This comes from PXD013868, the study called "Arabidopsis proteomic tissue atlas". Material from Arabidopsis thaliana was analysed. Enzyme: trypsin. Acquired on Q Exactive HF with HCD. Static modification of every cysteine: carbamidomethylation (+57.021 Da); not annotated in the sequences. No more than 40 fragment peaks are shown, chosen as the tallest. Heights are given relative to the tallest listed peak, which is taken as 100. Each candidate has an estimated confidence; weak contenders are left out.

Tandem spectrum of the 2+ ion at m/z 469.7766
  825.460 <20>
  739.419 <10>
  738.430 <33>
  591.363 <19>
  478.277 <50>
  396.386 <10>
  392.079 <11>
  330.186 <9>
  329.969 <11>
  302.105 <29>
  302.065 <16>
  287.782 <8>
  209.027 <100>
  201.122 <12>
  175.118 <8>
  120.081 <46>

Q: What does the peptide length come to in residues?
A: 8 residues.

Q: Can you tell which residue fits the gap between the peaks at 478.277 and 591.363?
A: The spacing comes out at 113.086. That corresponds to leucine or isoleucine (L/I), residue mass 113.084.

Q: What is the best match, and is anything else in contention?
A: LSFLGFVR
Chance of being right: 0.99

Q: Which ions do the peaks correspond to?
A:
120.081	immonium F
175.118	y1+
201.122	b2+
330.186	b3-H2O+
478.277	y4+
591.363	y5+
738.430	y6+
825.460	y7+

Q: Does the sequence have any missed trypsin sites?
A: There are none.

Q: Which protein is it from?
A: CDPK-related kinase 1 (CRK1, O80673), residues 556 to 563 (shared; other genes: 5).

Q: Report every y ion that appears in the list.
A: y1, y4, y5, y6 and y7.

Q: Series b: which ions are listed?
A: b2.